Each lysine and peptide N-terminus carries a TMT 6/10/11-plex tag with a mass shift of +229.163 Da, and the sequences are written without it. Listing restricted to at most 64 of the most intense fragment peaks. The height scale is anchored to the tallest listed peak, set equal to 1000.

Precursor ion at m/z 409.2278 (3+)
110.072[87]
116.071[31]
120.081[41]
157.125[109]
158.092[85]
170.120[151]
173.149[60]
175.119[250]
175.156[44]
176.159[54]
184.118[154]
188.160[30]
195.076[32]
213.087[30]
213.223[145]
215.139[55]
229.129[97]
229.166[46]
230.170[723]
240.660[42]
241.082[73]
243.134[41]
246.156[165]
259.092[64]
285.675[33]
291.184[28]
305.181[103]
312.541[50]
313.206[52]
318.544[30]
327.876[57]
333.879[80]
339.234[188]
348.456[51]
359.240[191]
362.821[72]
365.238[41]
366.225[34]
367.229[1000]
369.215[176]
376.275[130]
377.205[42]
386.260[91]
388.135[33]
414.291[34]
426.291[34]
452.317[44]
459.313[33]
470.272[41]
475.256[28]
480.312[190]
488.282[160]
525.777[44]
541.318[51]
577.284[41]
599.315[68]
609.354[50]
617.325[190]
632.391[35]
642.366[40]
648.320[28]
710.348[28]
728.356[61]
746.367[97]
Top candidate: HLEEEIAR (prob. 99%)
Theoretical neutral mass: 1224.6665 Da | Mass error: -4.0 ppm | Explained intensity: 67% | Backbone bonds with an ion: 7 of 7 | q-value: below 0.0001 | Precursor neutral mass: 1224.662 Da | Residues whose order the peaks leave open: none
Peaks accounted for: 110.072 -> Imm-H, 158.092 -> y1-NH3+, 175.119 -> y1+, 184.118 -> b1++, 215.139 -> int LE-CO, 229.129 -> y2-NH3+, 230.170 -> whole tag, 240.660 -> b2++, 241.082 -> int EE-H2O, 243.134 -> int LE, 246.156 -> y2+, 259.092 -> int EE, 305.181 -> b3++, 339.234 -> a1+, 359.240 -> y3+, 367.229 -> b1+, 388.135 -> int EEE, 452.317 -> a2+, 470.272 -> y4-H2O+, 480.312 -> b2+, 488.282 -> y4+, 599.315 -> y5-H2O+, 609.354 -> b3+, 617.325 -> y5+, 728.356 -> y6-H2O+, 746.367 -> y6+

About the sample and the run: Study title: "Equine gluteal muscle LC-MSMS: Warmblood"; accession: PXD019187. Sample source (organism): Equus caballus. Recorded for this sample: strain: Warmblood; material: gluteus medius muscle; mixed groups: myofibrillar myopathy and control horses in one TMT10 set; extract: RIPA buffer protein extract, tryptic peptides. The enzyme used for digestion was trypsin. Acquisition instrument: Q Exactive HF.